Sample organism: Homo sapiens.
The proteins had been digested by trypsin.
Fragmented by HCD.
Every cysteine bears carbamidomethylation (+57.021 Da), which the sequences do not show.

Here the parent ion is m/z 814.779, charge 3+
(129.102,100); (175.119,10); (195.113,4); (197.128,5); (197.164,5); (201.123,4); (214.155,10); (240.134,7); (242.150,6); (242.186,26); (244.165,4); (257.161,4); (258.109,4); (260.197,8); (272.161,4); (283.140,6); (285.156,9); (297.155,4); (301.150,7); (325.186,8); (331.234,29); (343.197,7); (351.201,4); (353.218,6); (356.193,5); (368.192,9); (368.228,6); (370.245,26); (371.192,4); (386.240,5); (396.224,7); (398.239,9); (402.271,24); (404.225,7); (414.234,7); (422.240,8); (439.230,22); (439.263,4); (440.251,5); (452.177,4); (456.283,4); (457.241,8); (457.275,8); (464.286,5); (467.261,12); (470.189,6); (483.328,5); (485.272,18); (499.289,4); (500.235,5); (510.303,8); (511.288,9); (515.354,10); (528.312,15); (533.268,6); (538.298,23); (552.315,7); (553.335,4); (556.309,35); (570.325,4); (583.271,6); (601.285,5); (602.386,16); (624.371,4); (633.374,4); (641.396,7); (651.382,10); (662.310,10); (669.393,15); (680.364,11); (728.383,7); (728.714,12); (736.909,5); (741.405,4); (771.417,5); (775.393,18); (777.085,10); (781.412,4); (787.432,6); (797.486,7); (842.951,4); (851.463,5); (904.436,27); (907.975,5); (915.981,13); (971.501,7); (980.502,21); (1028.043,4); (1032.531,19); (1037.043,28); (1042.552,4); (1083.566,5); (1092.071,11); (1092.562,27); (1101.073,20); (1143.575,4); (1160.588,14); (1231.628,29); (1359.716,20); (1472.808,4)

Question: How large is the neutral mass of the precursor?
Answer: Neutral mass = 3 × (m/z − 1.00728) = 2441.315 Da.

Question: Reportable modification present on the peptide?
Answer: None to report.

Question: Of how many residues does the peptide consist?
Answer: It contains 20 residues.

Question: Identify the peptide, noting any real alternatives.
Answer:
1) LKQIEEQTIKAQKELEEQTR	confident

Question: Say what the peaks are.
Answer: 1231.628: y10, 1037.043: y17^2, 904.436: y7, 1092.562: y18-NH3^2, 242.186: b2, 370.245: b3, 980.502: y16^2, 1101.073: y18^2, 1359.716: y11, 1032.531: y8, 775.393: y6, 1160.588: y9, 915.981: y15^2, 680.364: y11^2, 1092.071: y18-H2O^2, 662.310: y5, 777.085: y19^3, 175.119: y1, 457.241: int(AQKE), 325.186: int(QTI-H2O), 971.501: y16-H2O^2, 404.225: y3, 343.197: int(QTI), 787.432: y13^2, 353.218: b3-NH3, 533.268: y4, 736.909: y12^2, 851.463: y14^2, 500.235: int(QIEE), 483.328: b4, 842.951: y14-NH3^2, 499.289: int(KQIE), 1028.043: y17-H2O^2, 371.192: int(QIE), 1472.808: y12